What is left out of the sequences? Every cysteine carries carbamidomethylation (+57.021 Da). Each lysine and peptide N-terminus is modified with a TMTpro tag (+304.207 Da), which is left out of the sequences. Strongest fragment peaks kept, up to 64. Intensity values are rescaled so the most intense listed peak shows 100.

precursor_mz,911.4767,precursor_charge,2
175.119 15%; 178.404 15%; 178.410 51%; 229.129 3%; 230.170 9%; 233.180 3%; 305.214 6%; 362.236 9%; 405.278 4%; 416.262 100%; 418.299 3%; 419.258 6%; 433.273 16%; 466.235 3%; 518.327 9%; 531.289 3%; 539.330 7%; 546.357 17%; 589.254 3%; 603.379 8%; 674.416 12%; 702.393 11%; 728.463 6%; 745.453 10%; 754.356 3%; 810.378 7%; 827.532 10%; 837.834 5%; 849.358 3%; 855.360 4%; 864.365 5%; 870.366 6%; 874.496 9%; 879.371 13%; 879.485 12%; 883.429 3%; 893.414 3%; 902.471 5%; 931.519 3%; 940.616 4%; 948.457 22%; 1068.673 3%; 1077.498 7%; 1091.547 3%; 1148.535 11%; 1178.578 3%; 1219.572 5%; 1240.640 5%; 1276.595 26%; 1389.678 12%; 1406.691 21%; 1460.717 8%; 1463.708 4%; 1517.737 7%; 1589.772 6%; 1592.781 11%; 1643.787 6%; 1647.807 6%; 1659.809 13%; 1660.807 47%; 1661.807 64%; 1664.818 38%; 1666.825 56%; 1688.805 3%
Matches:
* GALGAAEGCSLDGLAR 0.99
Modifications: only the fixed ones
Error: +0.7 ppm
Explained intensity: 42%
Cleavages seen: 14 of 15
Species: Homo sapiens
Measured neutral mass: 1820.939 Da
Residues the ladder does not order: L14-A15
Fragment ions: {"y1": 175.119, "y4": 416.262, "y5": 531.289, "y9": 948.457, "y10": 1077.498, "y11": 1148.535, "y12": 1219.572, "y13": 1276.595, "y14": 1389.678, "y15": 1460.717, "b1": 362.236, "b2": 433.273, "b3": 546.357, "b4": 603.379, "b5": 674.416, "b6": 745.453, "b7": 874.496, "b8": 931.519, "b9": 1091.547, "b10": 1178.578, "b12": 1406.691, "b13": 1463.708, "y2-NH3": 229.129, "a2": 405.278, "precursor-H2O²⁺": 902.471, "whole tag": 305.214}

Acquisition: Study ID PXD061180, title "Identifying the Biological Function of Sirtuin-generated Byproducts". The sample under study is from Homo sapiens. The study asks whether O-acetyl-ADP-ribose, a byproduct of sirtuin deacetylation, and related metabolites bind proteins. HCT116 cell lysates were treated with water or each metabolite, heated over a temperature gradient, and the soluble proteome was quantified in one TMTpro multiplex using a proteome integral solubility (PISA) assay. The runs are basic reversed-phase fractions of that single multiplex. Conditions of this sample: strain: HCT116; material: cell lysate; extract: soluble fraction after 48-58 °C heat gradient; multiplexed treatments: water control, O-acetyl-ADP-ribose, ADP-ribose, nicotinamide, NAD, AMP (1 mM each). Proteolysis: trypsin. Peptides were fragmented with HCD and the spectra were recorded on Orbitrap Fusion Lumos.